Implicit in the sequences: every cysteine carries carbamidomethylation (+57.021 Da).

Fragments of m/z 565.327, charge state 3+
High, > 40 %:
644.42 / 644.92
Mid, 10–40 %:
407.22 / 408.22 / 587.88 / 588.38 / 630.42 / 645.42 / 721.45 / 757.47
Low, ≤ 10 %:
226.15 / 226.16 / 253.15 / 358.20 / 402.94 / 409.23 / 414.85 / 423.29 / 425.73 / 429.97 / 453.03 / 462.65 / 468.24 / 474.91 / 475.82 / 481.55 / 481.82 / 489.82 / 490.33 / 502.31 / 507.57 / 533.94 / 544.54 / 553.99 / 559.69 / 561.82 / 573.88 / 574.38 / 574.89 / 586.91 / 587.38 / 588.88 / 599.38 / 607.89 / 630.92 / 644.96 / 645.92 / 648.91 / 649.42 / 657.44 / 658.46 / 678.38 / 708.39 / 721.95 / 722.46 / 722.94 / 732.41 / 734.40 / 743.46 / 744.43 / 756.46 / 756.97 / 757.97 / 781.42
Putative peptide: DRRPGIIVAPVLPGAY
Certainty: 90%
Mods: none
Formula: C78H128N22O20
Explained intensity: 40%
Bonds covered: 5 of 15
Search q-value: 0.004
Protein match: Isoform 2 of Nebulette (NEBL, O76041-2)
Species: Homo sapiens
Precursor neutral mass: 1692.959 Da
Order not fixed by the main ion series: D1-A9, P10-V11, P13-G14
Peak annotations: 407.22 is y4, 408.22 is y4 isotope, 489.82 is b9^2, 587.88 is b11^2, 644.42 is b12^2, 721.45 is b14^2, 756.97 is b15^2

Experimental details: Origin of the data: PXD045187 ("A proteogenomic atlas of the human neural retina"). This one is from Homo sapiens. The protease used was chymotrypsin. Recorded on timsTOF Pro 2. Fragment m/z values are accurate only to about 0.5.